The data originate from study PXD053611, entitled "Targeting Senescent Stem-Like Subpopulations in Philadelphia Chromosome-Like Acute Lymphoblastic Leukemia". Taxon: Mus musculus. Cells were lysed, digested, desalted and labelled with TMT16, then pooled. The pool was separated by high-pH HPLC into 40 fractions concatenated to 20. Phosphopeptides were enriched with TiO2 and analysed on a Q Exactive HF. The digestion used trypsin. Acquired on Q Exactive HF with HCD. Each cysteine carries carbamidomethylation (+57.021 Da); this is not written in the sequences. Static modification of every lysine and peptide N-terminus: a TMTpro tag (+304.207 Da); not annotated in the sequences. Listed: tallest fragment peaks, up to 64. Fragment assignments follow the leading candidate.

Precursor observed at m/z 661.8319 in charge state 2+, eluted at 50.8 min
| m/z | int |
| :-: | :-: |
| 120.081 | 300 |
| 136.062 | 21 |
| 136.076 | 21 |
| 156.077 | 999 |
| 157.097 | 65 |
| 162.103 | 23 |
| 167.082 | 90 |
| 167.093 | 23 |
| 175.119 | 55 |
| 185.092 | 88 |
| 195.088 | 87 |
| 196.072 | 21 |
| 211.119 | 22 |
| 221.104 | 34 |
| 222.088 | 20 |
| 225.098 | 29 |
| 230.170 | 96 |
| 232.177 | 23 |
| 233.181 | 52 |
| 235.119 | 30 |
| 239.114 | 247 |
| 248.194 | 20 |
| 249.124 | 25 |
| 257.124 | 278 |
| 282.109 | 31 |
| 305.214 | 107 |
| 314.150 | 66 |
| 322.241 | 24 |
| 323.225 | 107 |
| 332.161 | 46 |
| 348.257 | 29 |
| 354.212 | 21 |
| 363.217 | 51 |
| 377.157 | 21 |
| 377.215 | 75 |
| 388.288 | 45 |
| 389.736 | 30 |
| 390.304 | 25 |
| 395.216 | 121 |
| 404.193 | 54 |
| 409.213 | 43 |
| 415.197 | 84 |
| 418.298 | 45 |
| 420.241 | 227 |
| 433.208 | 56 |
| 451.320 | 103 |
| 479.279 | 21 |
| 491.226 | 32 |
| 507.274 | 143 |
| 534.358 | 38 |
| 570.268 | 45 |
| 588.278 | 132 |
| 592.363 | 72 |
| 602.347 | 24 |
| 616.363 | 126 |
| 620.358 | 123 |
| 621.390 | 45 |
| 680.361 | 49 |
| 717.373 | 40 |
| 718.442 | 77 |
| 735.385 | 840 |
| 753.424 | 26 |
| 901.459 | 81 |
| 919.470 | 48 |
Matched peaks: 156.077 [y1 +H], 257.124 [y2 +T], 404.193 [y3 +F], 491.226 [y4 +S], 588.278 [y5 +P], 420.241 [b1 +D], 507.274 [b2 +S], 620.358 [b3 +L], 735.385 [b4 +D], 919.470 [b6 +PS], 239.114 [y2-H2O], 570.268 [y5-H2O], 602.347 [b3-H2O], 717.373 [b4-H2O], 901.459 [b6-H2O], 479.279 [a2], 592.363 [a3], 157.097 [internal-PS-CO], 167.082 [internal-PS-H2O], 185.092 [internal-PS], 249.124 [internal-FT], 314.150 [internal-PSF-H2O], 332.161 [internal-PSF], 433.208 [internal-PSFT], 120.081 [Imm-F], 305.214 [whole tag]
Interpretation: DSLDPSFTH
Conf.: firm, 99%
Runners-up: none in contention
Modifications: only the fixed ones | Elemental formula: C52[13C]7H88N12[15N]2O20 | Measured neutral mass: 1321.649 Da | Termini: one end was not made by the enzyme | Residues the ladder does not order: none